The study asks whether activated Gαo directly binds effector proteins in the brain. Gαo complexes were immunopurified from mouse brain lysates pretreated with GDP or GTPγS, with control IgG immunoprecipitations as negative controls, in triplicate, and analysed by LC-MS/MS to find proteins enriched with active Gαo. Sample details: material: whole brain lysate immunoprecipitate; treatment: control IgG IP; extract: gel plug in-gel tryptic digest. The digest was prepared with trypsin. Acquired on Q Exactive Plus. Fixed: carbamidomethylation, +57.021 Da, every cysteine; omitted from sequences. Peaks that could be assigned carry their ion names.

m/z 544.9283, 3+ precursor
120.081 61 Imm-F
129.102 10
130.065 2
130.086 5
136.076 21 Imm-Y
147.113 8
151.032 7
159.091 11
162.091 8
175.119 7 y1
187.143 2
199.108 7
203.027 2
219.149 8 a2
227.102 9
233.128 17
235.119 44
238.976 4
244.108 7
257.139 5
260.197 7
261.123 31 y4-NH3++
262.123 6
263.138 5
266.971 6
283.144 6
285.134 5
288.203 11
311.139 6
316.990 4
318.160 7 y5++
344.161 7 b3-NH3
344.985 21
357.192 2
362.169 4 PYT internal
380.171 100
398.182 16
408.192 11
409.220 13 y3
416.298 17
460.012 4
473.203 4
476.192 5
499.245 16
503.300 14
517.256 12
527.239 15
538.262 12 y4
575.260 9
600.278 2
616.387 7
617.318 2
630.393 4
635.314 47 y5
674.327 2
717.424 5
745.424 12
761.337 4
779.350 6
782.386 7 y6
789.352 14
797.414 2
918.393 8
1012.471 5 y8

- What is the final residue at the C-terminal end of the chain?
  Arginine, written R.

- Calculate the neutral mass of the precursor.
  (m/z − 1.00728) × 3 = 1631.763 Da.

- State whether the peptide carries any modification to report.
  No, none.

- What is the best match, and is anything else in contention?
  {"VFNPYTEFPEFSR": "99%"}